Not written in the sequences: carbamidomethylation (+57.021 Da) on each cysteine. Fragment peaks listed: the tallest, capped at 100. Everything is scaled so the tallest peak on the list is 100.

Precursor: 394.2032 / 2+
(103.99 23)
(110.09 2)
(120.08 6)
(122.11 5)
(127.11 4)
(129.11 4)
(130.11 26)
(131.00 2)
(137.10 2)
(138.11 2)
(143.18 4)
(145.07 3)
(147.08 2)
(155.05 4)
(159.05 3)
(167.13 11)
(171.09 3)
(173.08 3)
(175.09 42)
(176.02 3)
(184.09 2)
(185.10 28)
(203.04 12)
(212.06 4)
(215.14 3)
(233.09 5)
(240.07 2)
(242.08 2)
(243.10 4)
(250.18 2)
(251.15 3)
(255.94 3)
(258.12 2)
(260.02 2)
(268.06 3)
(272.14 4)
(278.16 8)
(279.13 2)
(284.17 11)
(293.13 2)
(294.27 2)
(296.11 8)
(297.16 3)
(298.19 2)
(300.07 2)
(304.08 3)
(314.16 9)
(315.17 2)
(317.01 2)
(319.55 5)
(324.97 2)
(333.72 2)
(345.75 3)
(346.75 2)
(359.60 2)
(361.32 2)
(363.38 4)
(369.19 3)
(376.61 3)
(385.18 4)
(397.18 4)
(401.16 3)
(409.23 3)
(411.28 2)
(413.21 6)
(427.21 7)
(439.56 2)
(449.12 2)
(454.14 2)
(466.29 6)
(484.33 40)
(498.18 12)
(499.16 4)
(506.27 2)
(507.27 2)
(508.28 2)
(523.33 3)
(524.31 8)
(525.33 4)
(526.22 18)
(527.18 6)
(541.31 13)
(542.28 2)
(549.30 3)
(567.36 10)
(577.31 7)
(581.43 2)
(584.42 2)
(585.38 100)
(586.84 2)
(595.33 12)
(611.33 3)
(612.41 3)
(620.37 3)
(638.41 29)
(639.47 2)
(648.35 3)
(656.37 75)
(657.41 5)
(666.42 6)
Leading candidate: MATGLER(+10.01) (prob. 99%)
Formula: C25[13C]6H56N6[15N]4O11S; Source protein: Heterogeneous nuclear ribonucleoprotein M (HNRNPM, P52272); Organism: Homo sapiens; Neutral mass: 786.392 Da; Stretches of unproven order: E6-R7
Assigned peaks: y2 +ER(+10.01) 314.16; y3 +L 427.21; y4 +G 484.33; y5 +T 585.38; y6 +A 656.37; b2 +MA 203.04; b3 +T 304.08; y1-H2O 167.13; y2-H2O 296.11; y3-H2O 409.23; y4-H2O 466.29; y5-H2O 567.36; y5-H2O^2 284.17; y6-H2O 638.41; a2 175.09; y1 or b2-H2O 185.10; y6-H2O iso1 639.47; y6 iso1 657.41

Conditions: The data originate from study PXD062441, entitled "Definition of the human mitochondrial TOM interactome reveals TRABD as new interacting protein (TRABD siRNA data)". The sample was sourced from Homo sapiens. The sample: strain: HEK293 Flp-In T-REx; material: whole cell lysate; medium: SILAC DMEM high glucose with 10% dialyzed FBS; time: 72 h after siRNA transfection; silac mix: TRABD siRNA versus non-targeting siRNA. The peptides result from digestion with trypsin. Instrument = Orbitrap Ascend; fragmentation = HCD. Fragments were measured at unit resolution, so match them within 0.5 m/z.